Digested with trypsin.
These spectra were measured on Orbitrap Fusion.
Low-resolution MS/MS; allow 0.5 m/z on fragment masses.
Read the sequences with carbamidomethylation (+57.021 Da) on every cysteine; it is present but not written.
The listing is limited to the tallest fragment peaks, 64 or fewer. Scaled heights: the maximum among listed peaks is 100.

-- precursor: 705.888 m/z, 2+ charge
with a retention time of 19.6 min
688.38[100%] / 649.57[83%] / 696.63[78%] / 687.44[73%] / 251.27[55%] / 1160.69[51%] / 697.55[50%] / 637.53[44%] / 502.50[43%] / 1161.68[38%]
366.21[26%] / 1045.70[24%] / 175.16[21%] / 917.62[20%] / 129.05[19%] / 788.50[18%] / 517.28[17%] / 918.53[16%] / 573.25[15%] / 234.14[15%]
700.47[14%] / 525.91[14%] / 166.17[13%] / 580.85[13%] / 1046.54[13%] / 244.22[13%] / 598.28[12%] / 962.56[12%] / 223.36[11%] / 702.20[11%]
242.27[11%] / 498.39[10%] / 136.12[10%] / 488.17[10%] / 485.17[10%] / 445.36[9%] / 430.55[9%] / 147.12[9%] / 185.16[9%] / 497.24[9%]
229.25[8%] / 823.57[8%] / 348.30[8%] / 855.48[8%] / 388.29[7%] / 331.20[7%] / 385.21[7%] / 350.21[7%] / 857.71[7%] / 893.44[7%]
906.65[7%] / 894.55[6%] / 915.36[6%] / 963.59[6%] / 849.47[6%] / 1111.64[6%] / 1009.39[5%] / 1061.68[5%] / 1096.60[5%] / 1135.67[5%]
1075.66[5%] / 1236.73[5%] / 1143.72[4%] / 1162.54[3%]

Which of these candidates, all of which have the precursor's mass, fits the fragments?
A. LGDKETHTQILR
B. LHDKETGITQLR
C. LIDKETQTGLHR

Option B, LHDKETGITQLR. For the b and y ions, the match counts are 3 for A, 14 for B and 5 for C.

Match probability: 0.99
Interpreted peaks:
y1	175.16
y4	517.28
y6	687.44
y7	788.50
y8	917.62
y9	1045.70
y10	1160.69
y10²⁺	580.85
y11²⁺	649.57
b2	251.27
b3	366.21
b8	894.55
b9²⁺	498.39
b11	1236.73
y10-NH3	1143.72
b2-NH3	234.14
b3-H2O	348.30
parent-H2O²⁺	696.63
y9 iso1	1046.54
y10 iso1	1161.68